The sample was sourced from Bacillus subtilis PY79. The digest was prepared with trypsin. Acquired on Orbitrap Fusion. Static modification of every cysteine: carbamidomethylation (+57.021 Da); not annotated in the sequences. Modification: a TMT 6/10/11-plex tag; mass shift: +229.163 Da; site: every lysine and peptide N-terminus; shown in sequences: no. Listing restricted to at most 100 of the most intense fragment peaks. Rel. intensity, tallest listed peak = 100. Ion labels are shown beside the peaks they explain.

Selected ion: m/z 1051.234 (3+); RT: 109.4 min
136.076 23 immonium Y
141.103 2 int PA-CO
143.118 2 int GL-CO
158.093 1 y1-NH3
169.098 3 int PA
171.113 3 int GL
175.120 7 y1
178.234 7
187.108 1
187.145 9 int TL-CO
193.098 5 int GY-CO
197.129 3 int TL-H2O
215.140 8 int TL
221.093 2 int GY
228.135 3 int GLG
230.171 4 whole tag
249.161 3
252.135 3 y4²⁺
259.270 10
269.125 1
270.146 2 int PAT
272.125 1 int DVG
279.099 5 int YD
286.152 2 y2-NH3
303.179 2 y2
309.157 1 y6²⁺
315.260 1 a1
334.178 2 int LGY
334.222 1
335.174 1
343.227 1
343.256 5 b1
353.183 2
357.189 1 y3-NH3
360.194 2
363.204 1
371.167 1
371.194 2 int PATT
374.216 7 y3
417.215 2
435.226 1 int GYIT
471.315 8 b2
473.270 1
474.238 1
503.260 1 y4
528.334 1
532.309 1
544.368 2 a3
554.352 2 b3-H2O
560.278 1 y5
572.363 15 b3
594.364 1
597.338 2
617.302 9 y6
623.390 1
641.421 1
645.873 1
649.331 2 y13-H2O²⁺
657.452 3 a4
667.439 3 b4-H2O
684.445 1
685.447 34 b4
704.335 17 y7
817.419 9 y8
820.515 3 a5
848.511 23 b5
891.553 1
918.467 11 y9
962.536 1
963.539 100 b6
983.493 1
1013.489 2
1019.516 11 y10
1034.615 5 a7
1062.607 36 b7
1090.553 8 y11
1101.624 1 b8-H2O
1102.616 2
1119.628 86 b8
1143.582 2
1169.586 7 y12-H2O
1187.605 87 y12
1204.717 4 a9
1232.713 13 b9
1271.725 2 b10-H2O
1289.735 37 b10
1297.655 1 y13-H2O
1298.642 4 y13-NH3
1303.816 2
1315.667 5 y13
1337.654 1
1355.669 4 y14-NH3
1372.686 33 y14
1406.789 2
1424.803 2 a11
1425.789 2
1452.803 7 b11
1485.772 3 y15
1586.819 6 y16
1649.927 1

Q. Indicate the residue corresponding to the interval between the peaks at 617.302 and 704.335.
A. The spacing of 87.033 matches serine (S), whose residue mass is 87.032.

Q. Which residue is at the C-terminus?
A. The residue is arginine (R).

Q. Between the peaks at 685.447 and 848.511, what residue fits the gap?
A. Peak-to-peak difference 163.064; matches tyrosine (Y), residue mass 163.063.

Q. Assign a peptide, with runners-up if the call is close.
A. LQTLYDVGLGYITLGQPATTLSGGEAQR
Reliability: confident